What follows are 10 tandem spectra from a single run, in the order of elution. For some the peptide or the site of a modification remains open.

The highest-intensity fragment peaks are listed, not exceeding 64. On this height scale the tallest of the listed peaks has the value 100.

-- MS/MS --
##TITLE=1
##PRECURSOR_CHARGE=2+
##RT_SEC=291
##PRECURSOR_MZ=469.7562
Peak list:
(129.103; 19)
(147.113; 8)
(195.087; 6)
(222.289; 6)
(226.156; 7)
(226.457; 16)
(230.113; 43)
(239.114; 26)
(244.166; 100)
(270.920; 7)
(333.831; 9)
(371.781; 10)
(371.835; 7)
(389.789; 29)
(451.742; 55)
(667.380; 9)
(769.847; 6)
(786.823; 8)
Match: KPPADWPK
How sure: 0.40
Could also be: another sequence or form, probability 0.60
Annotated peaks: 244.166 -> y2 | 129.103 -> y1-H2O | 147.113 -> y1 | 226.156 -> b2

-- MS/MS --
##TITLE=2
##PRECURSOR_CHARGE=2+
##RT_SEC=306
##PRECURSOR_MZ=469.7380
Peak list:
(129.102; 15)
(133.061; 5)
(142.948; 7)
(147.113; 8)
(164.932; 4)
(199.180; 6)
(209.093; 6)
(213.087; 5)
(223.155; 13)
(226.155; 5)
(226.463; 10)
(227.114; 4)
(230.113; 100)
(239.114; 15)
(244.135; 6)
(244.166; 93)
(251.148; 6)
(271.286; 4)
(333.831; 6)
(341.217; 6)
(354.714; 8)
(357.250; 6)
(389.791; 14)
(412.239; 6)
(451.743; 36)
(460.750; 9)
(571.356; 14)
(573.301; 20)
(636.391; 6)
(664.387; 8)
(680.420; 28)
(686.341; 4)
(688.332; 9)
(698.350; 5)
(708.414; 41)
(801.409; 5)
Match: HIC(cam)HFPK
How sure: 0.70
Could also be: HIDPTEAR, probability 0.10; another sequence or form, probability 0.20
Annotated peaks for the leading candidate: 244.166 -> y2 | 129.102 -> y1-H2O | 223.155 -> a2 | 147.113 -> y1 | 251.148 -> b2 | 226.155 -> y2-H2O | 801.409 -> y6

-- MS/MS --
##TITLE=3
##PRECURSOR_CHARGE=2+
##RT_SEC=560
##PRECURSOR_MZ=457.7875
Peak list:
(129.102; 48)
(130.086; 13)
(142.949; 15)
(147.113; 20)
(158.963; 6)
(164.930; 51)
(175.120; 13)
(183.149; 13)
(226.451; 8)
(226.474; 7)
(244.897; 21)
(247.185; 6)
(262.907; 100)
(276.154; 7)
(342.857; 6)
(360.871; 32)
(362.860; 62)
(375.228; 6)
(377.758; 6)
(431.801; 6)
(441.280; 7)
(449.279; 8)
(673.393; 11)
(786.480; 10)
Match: KLQAVVEK
How sure: 0.95
Mods: none
Explained intensity: 27%
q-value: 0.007
Stretches of unproven order: Q3-A4
Annotated peaks: 129.102 -> y1-H2O | 147.113 -> y1 | 130.086 -> y1-NH3 | 673.393 -> y6 | 786.480 -> y7 | 449.279 -> precursor-NH3 2+ | 441.280 -> b4 | 276.154 -> y2 | 375.228 -> y3

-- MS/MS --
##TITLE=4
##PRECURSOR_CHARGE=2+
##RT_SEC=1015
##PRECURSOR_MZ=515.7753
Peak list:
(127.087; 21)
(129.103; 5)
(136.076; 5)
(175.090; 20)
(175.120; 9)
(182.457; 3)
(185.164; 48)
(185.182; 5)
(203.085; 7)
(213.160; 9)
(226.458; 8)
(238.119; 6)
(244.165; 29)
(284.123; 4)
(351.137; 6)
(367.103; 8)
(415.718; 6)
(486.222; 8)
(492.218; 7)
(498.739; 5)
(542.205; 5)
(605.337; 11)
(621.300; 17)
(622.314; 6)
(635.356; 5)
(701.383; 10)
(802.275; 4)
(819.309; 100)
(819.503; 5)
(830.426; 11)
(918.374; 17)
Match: none found

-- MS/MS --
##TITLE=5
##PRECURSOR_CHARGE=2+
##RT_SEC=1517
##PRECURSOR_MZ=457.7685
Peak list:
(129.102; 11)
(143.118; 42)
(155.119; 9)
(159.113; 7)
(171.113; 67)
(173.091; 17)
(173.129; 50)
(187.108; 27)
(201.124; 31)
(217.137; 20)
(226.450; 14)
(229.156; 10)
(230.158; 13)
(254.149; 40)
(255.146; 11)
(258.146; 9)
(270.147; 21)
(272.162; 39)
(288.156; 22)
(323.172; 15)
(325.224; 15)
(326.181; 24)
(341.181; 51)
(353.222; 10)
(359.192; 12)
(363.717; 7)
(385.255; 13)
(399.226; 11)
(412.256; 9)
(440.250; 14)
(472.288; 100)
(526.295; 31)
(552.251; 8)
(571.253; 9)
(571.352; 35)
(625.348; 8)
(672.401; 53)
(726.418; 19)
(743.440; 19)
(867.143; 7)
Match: unknown

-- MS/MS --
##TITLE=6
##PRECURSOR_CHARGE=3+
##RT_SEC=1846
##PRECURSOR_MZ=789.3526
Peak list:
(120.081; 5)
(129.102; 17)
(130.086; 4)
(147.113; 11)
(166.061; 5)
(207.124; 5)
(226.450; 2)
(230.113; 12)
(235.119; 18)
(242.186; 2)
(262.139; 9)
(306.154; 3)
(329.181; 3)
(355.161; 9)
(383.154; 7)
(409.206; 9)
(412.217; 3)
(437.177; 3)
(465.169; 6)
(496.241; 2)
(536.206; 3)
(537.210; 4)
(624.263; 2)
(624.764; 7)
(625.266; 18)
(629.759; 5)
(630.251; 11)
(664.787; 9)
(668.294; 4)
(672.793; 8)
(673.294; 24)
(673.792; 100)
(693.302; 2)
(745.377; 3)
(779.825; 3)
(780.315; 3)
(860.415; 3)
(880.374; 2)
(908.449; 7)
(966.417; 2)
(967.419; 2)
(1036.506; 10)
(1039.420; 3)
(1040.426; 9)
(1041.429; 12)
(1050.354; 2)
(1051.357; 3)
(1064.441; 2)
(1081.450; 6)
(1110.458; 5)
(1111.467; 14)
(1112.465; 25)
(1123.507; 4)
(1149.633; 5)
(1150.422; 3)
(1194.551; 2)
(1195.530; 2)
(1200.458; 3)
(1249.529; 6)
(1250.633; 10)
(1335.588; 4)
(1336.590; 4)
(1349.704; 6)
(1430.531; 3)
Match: unassigned

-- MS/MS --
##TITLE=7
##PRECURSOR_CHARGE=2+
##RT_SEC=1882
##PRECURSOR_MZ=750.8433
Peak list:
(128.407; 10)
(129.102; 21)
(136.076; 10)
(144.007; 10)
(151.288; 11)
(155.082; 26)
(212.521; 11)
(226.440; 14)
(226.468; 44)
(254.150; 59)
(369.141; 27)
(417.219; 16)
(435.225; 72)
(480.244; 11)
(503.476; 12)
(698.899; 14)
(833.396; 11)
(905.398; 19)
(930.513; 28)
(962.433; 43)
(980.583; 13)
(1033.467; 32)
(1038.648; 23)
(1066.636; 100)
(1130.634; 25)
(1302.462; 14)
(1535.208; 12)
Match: (pyro)-QGAEVAGPEFDANGR
How sure: 0.90
Mods: cyclisation to pyroglutamate on the N-terminus
Explained intensity: 20%
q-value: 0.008
Stretches of unproven order: Q1-E4, P8-D11, A12-R15
Annotated peaks: 962.433 -> y9 | 1033.467 -> y10 | 369.141 -> b4 | 905.398 -> y8 | 417.219 -> y4

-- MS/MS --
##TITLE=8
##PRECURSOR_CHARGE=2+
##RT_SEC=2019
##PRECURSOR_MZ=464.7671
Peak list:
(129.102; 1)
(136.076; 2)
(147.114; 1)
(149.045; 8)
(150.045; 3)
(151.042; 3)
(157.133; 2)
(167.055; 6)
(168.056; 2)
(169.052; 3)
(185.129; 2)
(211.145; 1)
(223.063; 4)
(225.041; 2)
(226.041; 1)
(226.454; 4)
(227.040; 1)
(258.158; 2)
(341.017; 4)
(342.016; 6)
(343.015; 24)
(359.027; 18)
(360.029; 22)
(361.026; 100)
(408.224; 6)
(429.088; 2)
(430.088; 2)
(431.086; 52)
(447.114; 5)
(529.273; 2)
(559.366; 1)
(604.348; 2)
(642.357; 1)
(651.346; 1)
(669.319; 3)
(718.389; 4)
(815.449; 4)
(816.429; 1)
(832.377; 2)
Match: LPNWGTLK
How sure: 0.80
Could also be: another sequence or form, probability 0.20
Annotated peaks: 408.224 -> y7 2+ | 815.449 -> y7 | 718.389 -> y6 | 604.348 -> y5 | 147.114 -> y1 | 129.102 -> y1-H2O | 211.145 -> b2

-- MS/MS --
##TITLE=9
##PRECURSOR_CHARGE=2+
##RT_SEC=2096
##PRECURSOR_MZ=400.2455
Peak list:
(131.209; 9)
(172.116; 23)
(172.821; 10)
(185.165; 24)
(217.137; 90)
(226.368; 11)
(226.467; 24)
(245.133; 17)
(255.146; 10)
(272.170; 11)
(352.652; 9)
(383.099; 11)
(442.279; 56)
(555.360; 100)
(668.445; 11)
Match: MIIGIPR
How sure: 0.85
Could also be: another sequence or form, probability 0.15
Mods: none
Explained intensity: 71%
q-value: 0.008
Stretches of unproven order: G4-I5, P6-R7
Annotated peaks: 555.360 -> y5 | 217.137 -> a2 | 442.279 -> y4 | 245.133 -> b2 | 668.445 -> y6 | 272.170 -> y2 | 255.146 -> y2-NH3

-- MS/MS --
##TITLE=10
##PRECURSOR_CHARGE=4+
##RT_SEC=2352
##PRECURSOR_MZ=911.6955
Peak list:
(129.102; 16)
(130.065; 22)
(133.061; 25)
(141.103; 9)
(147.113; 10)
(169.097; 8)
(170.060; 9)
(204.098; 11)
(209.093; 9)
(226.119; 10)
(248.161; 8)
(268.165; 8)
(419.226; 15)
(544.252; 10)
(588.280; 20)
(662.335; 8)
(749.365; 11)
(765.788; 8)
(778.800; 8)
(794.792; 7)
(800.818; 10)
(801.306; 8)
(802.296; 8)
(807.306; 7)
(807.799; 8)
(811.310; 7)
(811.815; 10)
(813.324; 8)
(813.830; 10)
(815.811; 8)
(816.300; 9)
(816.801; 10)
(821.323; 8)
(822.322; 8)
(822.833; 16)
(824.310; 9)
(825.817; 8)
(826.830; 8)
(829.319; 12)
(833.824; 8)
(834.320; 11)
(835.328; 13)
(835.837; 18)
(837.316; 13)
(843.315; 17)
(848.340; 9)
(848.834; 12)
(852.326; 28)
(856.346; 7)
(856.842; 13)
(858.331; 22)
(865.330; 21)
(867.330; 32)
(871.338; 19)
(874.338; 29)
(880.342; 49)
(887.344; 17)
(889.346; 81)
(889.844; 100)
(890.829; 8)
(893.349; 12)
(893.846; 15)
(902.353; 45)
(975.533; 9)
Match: unknown

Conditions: The sample: organism: Mycobacterium smegmatis; material: cell lysate immunoprecipitate; treatment: anti-FLAG pull-down; time: 12 h growth. The protease used was trypsin. Mass spectrometer: orbitrap. Fragmentation method: HCD.